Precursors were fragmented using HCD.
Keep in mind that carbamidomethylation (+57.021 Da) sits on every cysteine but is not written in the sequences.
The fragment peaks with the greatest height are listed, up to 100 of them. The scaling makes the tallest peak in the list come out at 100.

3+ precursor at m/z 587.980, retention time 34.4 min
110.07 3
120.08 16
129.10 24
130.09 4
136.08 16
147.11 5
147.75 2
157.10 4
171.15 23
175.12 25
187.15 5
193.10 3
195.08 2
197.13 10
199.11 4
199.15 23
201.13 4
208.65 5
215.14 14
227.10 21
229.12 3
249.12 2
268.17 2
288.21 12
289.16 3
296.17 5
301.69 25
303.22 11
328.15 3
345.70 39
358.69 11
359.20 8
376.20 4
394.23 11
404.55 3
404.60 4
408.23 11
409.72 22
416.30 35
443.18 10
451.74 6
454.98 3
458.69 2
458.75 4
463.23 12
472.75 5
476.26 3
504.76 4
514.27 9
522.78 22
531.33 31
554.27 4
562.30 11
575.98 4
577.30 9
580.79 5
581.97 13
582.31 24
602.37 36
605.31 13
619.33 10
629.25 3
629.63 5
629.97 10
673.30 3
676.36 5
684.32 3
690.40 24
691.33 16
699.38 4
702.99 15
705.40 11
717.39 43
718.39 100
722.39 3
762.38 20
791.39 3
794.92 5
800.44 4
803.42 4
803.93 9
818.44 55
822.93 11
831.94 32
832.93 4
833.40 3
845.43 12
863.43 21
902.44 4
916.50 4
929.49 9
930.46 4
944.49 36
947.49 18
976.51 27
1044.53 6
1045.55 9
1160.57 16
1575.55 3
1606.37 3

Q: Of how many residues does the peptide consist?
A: 15 residues long.

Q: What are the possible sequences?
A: {"VGYRELPETDADLKR": 0.99}

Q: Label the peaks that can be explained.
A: 129.10 (a2), 136.08 (immonium Y), 157.10 (b2), 175.12 (y1), 199.11 (int PE-CO), 201.13 (int DL-CO), 208.65 (y3 2+), 227.10 (int PE), 229.12 (int DL), 301.69 (y5 2+), 303.22 (y2), 328.15 (int PET), 359.20 (y6 2+), 408.23 (b7 2+), 409.72 (y7 2+), 416.30 (y3), 443.18 (int PETD), 472.75 (b8 2+), 514.27 (b9-H2O 2+), 522.78 (y9 2+), 531.33 (y4), 562.30 (int YREL), 580.79 (b10 2+), 581.97 (parent-H2O 3+), 582.31 (parent-NH3 3+), 602.37 (y5), 605.31 (b5), 690.40 (a6), 699.38 (y6-H2O), 717.39 (y6), 718.39 (b6), 800.44 (y7-H2O), 803.42 (y13 2+), 818.44 (y7), 822.93 (y14-H2O 2+), 831.94 (y14 2+), 916.50 (a8), 930.46 (y8-NH3), 944.49 (b8), 947.49 (y8), 1044.53 (y9), 1045.55 (b9), 1160.57 (b10)

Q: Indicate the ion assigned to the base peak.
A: Peak m/z 718.39 -> b6: the first 6 residues (VGYREL), charge 1+.

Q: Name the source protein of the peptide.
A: Putative histone PARylation factor 1-like (A8MVJ9), residues 237 to 251; number of other genes with the same peptide: 1.

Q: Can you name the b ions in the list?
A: b2, b5, b6, b7, b8, b9 and b10.

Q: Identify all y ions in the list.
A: y1, y2, y3, y4, y5, y6, y7, y8, y9, y13 and y14.